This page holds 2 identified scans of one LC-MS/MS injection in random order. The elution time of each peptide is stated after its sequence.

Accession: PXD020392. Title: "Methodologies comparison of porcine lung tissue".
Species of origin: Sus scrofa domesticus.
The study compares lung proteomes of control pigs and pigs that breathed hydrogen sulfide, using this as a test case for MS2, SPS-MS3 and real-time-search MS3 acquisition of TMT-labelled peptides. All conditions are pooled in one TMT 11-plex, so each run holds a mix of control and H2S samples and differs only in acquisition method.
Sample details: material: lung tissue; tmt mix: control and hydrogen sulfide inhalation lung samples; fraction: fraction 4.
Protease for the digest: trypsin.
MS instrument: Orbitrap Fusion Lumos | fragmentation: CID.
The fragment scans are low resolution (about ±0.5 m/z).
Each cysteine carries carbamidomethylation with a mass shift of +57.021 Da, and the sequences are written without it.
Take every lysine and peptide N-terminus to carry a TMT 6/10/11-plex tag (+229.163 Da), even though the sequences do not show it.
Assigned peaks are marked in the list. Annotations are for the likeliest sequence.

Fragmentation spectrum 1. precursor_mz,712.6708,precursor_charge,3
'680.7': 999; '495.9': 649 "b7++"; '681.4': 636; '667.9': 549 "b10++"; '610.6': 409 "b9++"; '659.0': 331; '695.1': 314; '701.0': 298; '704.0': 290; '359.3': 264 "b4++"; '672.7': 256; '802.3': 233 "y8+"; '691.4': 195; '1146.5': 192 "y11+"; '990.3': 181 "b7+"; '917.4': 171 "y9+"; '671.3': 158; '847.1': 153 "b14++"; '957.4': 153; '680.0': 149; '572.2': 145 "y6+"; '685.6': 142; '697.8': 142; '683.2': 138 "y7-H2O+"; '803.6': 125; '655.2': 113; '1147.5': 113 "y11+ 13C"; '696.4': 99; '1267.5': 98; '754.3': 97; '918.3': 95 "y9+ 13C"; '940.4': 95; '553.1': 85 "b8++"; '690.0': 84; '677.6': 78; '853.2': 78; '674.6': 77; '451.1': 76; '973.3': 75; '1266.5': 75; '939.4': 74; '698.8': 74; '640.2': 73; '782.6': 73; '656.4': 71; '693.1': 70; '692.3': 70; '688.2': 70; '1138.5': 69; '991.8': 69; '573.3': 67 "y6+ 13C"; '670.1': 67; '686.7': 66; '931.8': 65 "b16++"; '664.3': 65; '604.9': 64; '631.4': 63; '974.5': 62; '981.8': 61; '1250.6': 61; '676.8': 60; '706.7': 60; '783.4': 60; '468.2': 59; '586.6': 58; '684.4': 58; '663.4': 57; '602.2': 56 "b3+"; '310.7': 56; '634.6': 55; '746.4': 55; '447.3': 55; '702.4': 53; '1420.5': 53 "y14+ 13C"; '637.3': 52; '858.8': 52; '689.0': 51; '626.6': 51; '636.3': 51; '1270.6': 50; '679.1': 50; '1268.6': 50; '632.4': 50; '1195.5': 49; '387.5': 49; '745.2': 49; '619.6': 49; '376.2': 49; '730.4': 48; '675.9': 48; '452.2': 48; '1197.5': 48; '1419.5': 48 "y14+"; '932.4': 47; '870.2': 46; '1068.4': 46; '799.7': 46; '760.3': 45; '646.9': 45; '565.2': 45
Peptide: SREDTGDNDDTEGAIGVR 0.99
RT: 26.1 min

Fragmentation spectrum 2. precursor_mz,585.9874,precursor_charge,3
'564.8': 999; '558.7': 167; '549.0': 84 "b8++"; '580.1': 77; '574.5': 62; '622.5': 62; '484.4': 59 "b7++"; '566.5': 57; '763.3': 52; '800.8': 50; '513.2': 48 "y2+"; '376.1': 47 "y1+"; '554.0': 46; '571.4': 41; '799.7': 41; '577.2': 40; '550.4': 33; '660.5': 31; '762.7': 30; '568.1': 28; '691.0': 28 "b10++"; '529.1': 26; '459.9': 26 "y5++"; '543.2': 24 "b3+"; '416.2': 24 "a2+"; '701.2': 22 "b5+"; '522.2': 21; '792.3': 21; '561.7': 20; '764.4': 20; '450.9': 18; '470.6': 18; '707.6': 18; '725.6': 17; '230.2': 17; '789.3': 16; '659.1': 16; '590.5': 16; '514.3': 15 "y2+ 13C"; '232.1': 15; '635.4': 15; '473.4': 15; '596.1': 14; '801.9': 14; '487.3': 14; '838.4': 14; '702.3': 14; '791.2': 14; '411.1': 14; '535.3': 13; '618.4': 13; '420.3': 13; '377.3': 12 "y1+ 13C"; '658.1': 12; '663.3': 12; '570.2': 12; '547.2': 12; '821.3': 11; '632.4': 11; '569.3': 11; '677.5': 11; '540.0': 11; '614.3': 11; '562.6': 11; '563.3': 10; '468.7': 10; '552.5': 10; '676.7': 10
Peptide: LTVASHEEM(+15.99)HK 0.99
RT: 23.6 min